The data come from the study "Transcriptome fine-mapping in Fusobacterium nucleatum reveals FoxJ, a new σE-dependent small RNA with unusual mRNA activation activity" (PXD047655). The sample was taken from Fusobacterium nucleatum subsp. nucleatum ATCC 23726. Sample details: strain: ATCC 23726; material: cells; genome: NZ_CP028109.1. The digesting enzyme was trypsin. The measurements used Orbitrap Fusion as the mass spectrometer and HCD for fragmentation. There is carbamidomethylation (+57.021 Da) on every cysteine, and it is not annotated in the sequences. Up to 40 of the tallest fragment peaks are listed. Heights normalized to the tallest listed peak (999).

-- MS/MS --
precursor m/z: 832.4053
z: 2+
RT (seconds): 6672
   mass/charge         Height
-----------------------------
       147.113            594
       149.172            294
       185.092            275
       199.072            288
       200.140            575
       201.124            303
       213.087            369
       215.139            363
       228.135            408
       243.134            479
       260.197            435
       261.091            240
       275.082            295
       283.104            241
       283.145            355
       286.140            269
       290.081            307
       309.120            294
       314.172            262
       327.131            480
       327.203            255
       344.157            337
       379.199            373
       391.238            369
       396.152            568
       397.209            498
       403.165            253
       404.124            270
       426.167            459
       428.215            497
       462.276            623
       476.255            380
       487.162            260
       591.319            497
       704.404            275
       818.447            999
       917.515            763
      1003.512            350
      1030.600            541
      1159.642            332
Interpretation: ETNCELVNIEAMLK (almost certain, 99%)
Modified residues: only the fixed ones
Molecular formula: C69H118N18O25S2
Theoretical neutral mass: 1662.7957 Da
Bond coverage: 10 of 13
Observed mass: 1662.796 Da
Residues whose order the peaks leave open: E1-C4
Marked peaks: y1+ 147.113, y2+ 260.197, y3+ 391.238, y4+ 462.276, y5+ 591.319, y6+ 704.404, y7+ 818.447, y8+ 917.515, y9+ 1030.600, y10+ 1159.642, b2-H2O+ 213.087, b3-H2O+ 327.131, b4-H2O+ 487.162, internal NI-CO 200.140, internal EL-CO 215.139, internal NI 228.135, internal EL 243.134, internal NC 275.082, internal CE 290.081, internal IEA 314.172, internal LVN 327.203, internal CEL 403.165, internal NCE 404.124, internal NIEA 428.215